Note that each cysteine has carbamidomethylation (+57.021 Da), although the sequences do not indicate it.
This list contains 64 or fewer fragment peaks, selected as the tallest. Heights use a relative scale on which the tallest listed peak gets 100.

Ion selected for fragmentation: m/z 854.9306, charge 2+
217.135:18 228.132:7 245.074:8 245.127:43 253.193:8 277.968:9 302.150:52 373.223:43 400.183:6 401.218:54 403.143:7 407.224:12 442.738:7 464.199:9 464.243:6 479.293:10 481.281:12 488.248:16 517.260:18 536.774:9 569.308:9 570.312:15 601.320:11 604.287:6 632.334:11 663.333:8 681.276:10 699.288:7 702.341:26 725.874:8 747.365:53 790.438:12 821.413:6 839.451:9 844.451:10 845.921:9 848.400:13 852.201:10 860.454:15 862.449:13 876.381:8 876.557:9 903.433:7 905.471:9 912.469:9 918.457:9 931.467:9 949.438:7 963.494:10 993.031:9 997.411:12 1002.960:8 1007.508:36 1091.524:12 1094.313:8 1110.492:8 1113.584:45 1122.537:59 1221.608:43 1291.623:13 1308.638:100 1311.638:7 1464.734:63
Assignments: 632.334 = y5 | 747.365 = y6 +D | 860.454 = y7 +I | 1007.508 = y8 +F | 1122.537 = y9 +D | 1221.608 = y10 +V | 1308.638 = y11 +S | 1464.734 = y13 +GV | 245.127 = b2 +[Delta:H(2)C(2)]-AF | 302.150 = b3 +G | 401.218 = b4 +V | 488.248 = b5 +S | 702.341 = b7 +VD | 1291.623 = y11-NH3 | 569.308 = b6-H2O | 217.135 = a2 | 373.223 = a4 | 845.921 = prec-H2O++
Leading candidate: [Delta:H(2)C(2)]-AFGVSVDFIDQELSR (high, 85%)
Mods: an acetaldehyde adduct on the N-terminus; Calculated monoisotopic mass: 1707.8468 Da; Explained intensity: 60%; Cleavages seen: 9 of 14; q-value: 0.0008; From protein: 26S proteasome non-ATPase regulatory subunit 6 homolog (RPN7, Q93Y35); Protein positions: 320-334; Taxon: Arabidopsis thaliana; Precursor neutral mass: 1707.847 Da

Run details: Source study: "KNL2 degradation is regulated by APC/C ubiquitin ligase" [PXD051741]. This one is from Arabidopsis thaliana. Recorded for this sample: extract: IgG bead affinity purification, in-gel tryptic digest. Peptides were produced with trypsin as the protease. Data were collected on maXis.